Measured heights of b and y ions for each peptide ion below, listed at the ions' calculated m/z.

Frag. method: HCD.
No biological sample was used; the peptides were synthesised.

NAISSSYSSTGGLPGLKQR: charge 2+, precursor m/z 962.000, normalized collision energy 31
175.119; 15.0 "y1"
186.087; 56.0 "b2"
299.171; 59.0 "b3"
303.178; 12.0 "y2"
386.203; 12.0 "b4"
431.272; 15.0 "y3"
544.357; 4.0 "y4"
601.378; 7.0 "y5"
682.370; 5.0 "y13(2+)"
698.431; 100.0 "y6"
725.886; 4.0 "y14(2+)"
769.402; 9.0 "y15(2+)"
811.515; 8.0 "y7"
812.918; 35.0 "y16(2+)"
868.536; 12.0 "y8"
869.460; 31.0 "y17(2+)"
904.979; 8.0 "y18(2+)"
925.558; 37.0 "y9"
1026.605; 28.0 "y10"
1113.637; 45.0 "y11"
1200.670; 67.0 "y12"
1225.570; 4.0 "b13"
1363.733; 35.0 "y13"
1450.765; 28.0 "y14"
1537.797; 25.0 "y15"
1624.829; 54.0 "y16"
1737.913; 4.0 "y17"

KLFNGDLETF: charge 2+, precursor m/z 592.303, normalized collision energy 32
166.086; 100.0 "y1"
242.186; 3.0 "b2"
267.134; 72.0 "y2"
338.177; 2.0 "b6(2+)"
389.255; 5.0 "b3"
503.298; 3.0 "b4"
509.764; 3.0 "b9(2+)"
675.346; 27.0 "b6"
788.430; 26.0 "b7"
917.473; 55.0 "b8"
1018.520; 20.0 "b9"

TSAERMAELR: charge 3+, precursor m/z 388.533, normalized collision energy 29
175.119; 18.0 "y1"
189.087; 7.0 "b2"
288.203; 38.0 "y2"
388.216; 12.0 "y6(2+)"
417.246; 6.0 "y3"
452.737; 14.0 "y7(2+)"
488.256; 73.0 "y8(2+)"
531.772; 100.0 "y9(2+)"
619.323; 10.0 "y5"
747.345; 3.0 "b7"

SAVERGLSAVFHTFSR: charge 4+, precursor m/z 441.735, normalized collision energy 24
159.076; 11.0 "b2"
258.145; 1.0 "b3"
324.167; 4.0 "y5(2+)"
397.701; 2.0 "y6(2+)"
409.219; 2.0 "y3"
447.235; 2.0 "y7(2+)"
459.918; 2.0 "y12(3+)"
482.754; 2.0 "y8(2+)"
502.932; 19.0 "y13(3+)"
510.267; 6.0 "y4"
526.270; 5.0 "y9(2+)"
535.955; 100.0 "y14(3+)"
559.634; 15.0 "y15(3+)"
647.326; 3.0 "y5"
713.394; 3.0 "b7"
794.394; 2.0 "y6"

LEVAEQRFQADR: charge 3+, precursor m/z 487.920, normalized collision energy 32
175.119; 16.0 "y1"
243.134; 27.0 "b2"
342.202; 1.0 "b3"
361.183; 2.0 "y3"
396.709; 1.0 "y6(2+)"
460.738; 19.0 "y7(2+)"
489.242; 2.0 "y4"
525.260; 10.0 "y8(2+)"
560.778; 44.0 "y9(2+)"
610.313; 100.0 "y10(2+)"
636.310; 3.0 "y5"
674.834; 35.0 "y11(2+)"

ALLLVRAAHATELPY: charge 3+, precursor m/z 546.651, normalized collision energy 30
185.128; 9.0 "b2"
279.134; 78.0 "y2"
298.213; 5.0 "b3"
473.303; 12.0 "b9(2+)"
508.822; 17.0 "b10(2+)"
559.346; 16.0 "b11(2+)"
623.867; 100.0 "b12(2+)"
680.409; 36.0 "b13(2+)"
808.540; 6.0 "b8"
945.599; 6.0 "b9"
1016.636; 3.0 "b10"

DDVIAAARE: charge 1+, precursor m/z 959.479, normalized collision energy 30
330.130; 29.0 "b3"
375.199; 4.0 "y3"
443.214; 17.0 "b4"
446.236; 4.0 "y4"
514.251; 20.0 "b5"
517.273; 6.0 "y5"
585.288; 13.0 "b6"
630.357; 5.0 "y6"
656.325; 4.0 "b7"
729.425; 100.0 "y7"
812.426; 17.0 "b8"
844.452; 50.0 "y8"

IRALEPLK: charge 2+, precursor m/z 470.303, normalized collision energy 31
147.113; 39.0 "y1"
260.197; 7.0 "y2"
270.192; 2.0 "b2"
292.182; 9.0 "b5(2+)"
340.708; 18.0 "b6(2+)"
357.250; 24.0 "y3"
454.314; 10.0 "b4"
583.356; 100.0 "b5"
670.413; 4.0 "y6"
680.409; 8.0 "b6"
793.493; 43.0 "b7"